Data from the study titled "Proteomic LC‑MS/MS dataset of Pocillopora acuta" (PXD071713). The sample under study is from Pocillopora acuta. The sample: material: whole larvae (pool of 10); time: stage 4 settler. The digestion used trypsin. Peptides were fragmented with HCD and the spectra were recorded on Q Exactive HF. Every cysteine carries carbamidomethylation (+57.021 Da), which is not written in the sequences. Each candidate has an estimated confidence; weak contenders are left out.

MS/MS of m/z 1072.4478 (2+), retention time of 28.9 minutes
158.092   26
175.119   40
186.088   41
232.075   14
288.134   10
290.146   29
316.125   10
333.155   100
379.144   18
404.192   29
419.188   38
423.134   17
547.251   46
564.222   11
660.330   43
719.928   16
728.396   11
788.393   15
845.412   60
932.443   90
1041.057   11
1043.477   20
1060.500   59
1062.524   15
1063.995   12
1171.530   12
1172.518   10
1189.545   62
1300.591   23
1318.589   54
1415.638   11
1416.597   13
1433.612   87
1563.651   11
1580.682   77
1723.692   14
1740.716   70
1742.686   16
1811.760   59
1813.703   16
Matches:
#1 NAFACFDEEQSGQLQEDR 0.99
Mods: only the fixed ones
Molecular formula: C88H130N26O35S
Precursor error: -4.8 ppm
Explained intensity: 89%
Precursor neutral mass: 2142.881 Da
Stretches of unproven order: N1-A2
Marked peaks: 333.155 (b(3)) | 932.443 (y(8)) | 1433.612 (y(12)) | 1580.682 (y(13)) | 1740.716 (y(14)) | 1189.545 (y(10)) | 845.412 (y(7)) | 1811.760 (y(15)) | 1060.500 (y(9)) | 1318.589 (y(11)) | 547.251 (y(4)) | 660.330 (y(5)) | 186.088 (b(2)) | 175.119 (y(1)) | 419.188 (y(3)) | 404.192 (b(4)) | 290.146 (y(2)) | 158.092 (a(2)) | 1043.477 (y(9)-NH3) | 379.144 (internal FAC) | 423.134 (internal CFD) | 788.393 (y(6)) | 1723.692 (y(14)-NH3) | 232.075 (internal AC) | 1416.597 (y(12)-NH3) | 1171.530 (y(10)-H2O) | 564.222 (b(5)) | 1563.651 (y(13)-NH3) | 1172.518 (y(10)-NH3) | 316.125 (b(3)-NH3)